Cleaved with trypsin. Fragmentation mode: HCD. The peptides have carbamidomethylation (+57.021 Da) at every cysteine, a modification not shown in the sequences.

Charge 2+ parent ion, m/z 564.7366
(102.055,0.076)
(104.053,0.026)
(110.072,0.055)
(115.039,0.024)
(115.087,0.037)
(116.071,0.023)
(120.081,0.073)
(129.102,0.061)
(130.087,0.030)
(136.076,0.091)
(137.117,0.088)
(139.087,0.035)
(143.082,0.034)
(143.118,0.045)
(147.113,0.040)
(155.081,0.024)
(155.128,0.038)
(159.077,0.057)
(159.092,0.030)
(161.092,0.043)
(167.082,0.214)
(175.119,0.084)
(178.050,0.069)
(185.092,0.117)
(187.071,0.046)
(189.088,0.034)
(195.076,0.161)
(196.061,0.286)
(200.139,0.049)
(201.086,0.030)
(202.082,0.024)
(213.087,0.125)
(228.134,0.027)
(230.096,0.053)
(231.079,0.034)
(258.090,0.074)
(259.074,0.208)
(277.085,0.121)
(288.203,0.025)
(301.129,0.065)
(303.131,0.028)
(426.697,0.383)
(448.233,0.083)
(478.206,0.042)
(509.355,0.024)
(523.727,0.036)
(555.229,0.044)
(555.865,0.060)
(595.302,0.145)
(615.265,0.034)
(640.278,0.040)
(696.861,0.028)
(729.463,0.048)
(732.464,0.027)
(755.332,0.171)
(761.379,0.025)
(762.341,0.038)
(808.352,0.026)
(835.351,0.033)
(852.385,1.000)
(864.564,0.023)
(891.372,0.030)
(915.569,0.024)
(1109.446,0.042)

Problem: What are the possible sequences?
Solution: EM(+15.99)PCFCLR (prob. 99%)

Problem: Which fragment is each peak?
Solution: 102.055 -> a1 | 104.053 -> imm. M | 120.081 -> imm. F | 175.119 -> y1 | 213.087 -> b2-CH4SO | 230.096 -> internal-PC-CO | 258.090 -> internal-PC | 259.074 -> b2-H2O | 277.085 -> b2 | 288.203 -> y2 | 426.697 -> y6++ | 448.233 -> y3 | 595.302 -> y4 | 755.332 -> y5 | 835.351 -> y6-NH3 | 852.385 -> y6

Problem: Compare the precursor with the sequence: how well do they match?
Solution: Theoretical m/z = 564.7354, thus error = +2.2 ppm.